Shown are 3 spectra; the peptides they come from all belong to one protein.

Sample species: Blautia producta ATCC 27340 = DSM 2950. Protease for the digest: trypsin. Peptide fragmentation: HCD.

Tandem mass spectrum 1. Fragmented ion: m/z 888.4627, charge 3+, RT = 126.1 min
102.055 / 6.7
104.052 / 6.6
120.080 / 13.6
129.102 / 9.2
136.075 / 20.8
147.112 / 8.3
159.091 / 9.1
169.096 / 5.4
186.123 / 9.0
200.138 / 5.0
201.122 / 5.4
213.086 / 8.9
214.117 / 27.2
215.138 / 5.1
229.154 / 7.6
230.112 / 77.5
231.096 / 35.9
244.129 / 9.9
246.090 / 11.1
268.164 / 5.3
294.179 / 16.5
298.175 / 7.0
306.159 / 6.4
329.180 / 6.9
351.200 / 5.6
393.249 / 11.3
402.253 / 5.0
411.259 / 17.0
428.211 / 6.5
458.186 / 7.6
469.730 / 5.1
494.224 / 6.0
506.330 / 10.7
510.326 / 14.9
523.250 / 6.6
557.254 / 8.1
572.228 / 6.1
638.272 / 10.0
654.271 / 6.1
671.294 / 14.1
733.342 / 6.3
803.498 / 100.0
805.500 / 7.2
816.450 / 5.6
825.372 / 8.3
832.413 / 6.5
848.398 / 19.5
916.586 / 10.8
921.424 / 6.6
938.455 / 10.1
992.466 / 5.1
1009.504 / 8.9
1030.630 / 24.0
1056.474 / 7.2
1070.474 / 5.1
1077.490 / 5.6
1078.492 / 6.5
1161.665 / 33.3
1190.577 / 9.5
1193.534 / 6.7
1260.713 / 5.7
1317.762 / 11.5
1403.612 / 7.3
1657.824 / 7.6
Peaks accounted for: 803.498 (y7+), 1161.665 (y10+), 214.117 (b2+), 1030.630 (y9+), 136.075 (imm(Y)), 411.259 (internal-IPTV), 294.179 (y2+), 510.326 (internal-PTVLV), 671.294 (b6+), 120.080 (imm(F)), 1317.762 (y12+), 393.249 (y3+), 246.090 (internal-MN), 916.586 (y8+), 506.330 (y4+), 938.455 (b9+), 129.102 (y1-H2O+), 186.123 (a2+), 1009.504 (b10+), 147.112 (y1+), 825.372 (b8+), 557.254 (b5+), 458.186 (internal-NVDE), 298.175 (internal-PTV), 329.180 (internal-GLAS), 102.055 (imm(E)), 104.052 (imm(M)), 921.424 (b9-NH3+), 428.211 (b4+), 654.271 (b6-NH3+), 1260.713 (y11+), 201.122 (internal-TV), 268.164 (internal-PGL), 992.466 (b10-NH3+), 402.253 (y7++)
Candidate: VNVDENPGLASSYGVMNIPTVLVFK
Match confidence: 99%

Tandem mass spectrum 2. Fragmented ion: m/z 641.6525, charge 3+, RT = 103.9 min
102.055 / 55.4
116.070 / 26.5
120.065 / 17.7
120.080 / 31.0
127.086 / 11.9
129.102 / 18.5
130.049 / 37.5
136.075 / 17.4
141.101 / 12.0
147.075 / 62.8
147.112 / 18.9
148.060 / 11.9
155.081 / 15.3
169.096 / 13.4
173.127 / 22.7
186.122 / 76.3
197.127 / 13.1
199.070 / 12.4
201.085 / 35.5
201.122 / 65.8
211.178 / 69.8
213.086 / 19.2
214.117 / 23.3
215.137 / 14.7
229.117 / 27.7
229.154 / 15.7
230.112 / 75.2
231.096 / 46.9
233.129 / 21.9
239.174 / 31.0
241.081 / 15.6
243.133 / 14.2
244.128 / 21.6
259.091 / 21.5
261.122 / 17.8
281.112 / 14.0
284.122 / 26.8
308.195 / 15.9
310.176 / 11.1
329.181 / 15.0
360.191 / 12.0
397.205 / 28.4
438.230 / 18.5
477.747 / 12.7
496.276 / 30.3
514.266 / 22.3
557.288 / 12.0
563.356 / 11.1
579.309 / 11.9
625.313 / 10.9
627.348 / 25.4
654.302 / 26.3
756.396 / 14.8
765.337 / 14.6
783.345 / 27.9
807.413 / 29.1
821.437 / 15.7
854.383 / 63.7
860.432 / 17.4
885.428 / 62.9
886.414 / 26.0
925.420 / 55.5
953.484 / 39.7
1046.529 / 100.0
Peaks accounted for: 854.383 (y8+), 885.428 (b8+), 147.075 (y2-NH3++), 925.420 (y9+), 102.055 (imm(E)), 783.345 (y7+), 654.302 (y6+), 627.348 (b6+), 514.266 (b5+), 233.129 (a2+), 147.112 (y1+), 129.102 (y1-H2O+), 438.230 (y4+), 261.122 (b2+), 136.075 (imm(Y)), 821.437 (b8-CH4SO+), 756.396 (b7+), 765.337 (y7-H2O+), 197.127 (b2-CH4SO+), 310.176 (y2+)
Candidate: M[Oxidation]LGPVIEEIAAESEGAYK
Match confidence: 99%

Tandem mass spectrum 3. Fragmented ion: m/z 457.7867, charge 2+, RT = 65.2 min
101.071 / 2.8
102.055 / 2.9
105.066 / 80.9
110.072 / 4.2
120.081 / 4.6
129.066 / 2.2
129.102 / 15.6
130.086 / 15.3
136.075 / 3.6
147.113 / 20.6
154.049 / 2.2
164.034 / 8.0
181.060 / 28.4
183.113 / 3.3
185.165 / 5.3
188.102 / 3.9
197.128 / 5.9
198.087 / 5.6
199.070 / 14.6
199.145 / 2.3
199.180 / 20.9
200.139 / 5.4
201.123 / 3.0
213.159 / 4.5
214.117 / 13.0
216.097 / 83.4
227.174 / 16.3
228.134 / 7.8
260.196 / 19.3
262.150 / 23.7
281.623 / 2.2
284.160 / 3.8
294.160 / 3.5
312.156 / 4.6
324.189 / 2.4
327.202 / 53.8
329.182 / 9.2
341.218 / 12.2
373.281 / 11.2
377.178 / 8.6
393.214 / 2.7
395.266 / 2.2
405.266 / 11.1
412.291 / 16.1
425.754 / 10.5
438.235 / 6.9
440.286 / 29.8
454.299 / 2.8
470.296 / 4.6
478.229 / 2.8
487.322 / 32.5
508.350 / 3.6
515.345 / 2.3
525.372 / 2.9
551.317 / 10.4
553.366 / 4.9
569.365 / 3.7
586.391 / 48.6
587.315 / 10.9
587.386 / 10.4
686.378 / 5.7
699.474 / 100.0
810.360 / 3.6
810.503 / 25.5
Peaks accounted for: 699.474 (y6+), 216.097 (b2+), 327.202 (internal-LVN), 586.391 (y5+), 487.322 (y4+), 440.286 (internal-LVNL), 810.503 (y7-NH3+), 199.180 (internal-LL-CO), 147.113 (y1+), 260.196 (y2+), 227.174 (internal-LL), 129.102 (y1-H2O+), 130.086 (y1-NH3+), 199.070 (b2-NH3+), 214.117 (internal-VN), 341.218 (internal-QLV), 373.281 (y3+), 329.182 (b3+), 228.134 (internal-NL), 198.087 (b2-H2O+), 200.139 (internal-NL-CO), 185.165 (internal-LV-CO), 470.296 (y4-NH3+), 312.156 (b3-NH3+), 213.159 (internal-LV), 188.102 (a2+), 569.365 (y5-NH3+), 101.071 (imm(Q))
Candidate: SQLVNLLK
Match confidence: 99%

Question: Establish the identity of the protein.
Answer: Thioredoxin (trxA, A0ABX6J4H9).

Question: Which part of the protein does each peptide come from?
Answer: MLGPVIEEIAAESEGAYK (35-52), VNVDENPGLASSYGVMNIPTVLVFK (56-80), SQLVNLLK (95-102).

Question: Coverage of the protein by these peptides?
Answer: A total of 51 of 102 residues (50%).